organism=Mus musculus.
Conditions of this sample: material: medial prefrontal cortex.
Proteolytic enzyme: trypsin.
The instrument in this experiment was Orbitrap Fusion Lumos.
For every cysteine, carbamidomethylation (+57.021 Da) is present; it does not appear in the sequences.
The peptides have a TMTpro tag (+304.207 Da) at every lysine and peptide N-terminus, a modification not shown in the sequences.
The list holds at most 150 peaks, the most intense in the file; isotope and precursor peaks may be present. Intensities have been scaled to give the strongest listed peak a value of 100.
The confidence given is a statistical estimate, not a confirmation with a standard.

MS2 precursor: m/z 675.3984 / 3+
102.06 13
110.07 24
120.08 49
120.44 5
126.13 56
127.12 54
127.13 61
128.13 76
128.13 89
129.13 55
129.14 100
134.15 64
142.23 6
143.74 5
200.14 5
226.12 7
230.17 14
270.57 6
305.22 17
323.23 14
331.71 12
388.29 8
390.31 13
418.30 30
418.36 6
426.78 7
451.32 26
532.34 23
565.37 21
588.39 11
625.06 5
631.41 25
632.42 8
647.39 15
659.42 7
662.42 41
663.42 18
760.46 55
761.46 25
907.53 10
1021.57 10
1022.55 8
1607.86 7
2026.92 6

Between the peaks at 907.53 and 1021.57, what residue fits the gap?
With a residue mass of 114.04, asparagine (N) matches the gap of 114.04.

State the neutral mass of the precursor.
Take the m/z, subtract 1.00728, multiply what remains by 3, and you get 2023.173 Da.

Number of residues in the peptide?
Residue count: 13.

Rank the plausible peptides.
LGGVEFNIDLPNK (99%)

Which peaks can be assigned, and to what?
y1 = 451.32; y2 = 565.37; y3 = 662.42; y3^2 = 331.71; b1 = 418.30; b3 = 532.34; b4 = 631.41; b5 = 760.46; b6 = 907.53; b7 = 1021.57; a1 = 390.31; immonium E = 102.06; immonium F = 120.08; tag ion = 305.22; reporter = 126.13; reporter = 127.12; reporter = 127.13; reporter = 128.13; reporter = 128.13; reporter = 129.13; reporter = 129.14; reporter = 134.15; b4 isotope = 632.42; y3 isotope = 663.42; b5 isotope = 761.46

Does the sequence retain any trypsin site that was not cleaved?
Missed sites: 0.

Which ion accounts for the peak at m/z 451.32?
m/z 451.32 is identified as y1, representing the last residue (K), charge 1+.

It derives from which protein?
Copper transport protein ATOX1 (Atox1, O08997), residues 26 to 38.

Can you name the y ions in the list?
y1, y2 and y3.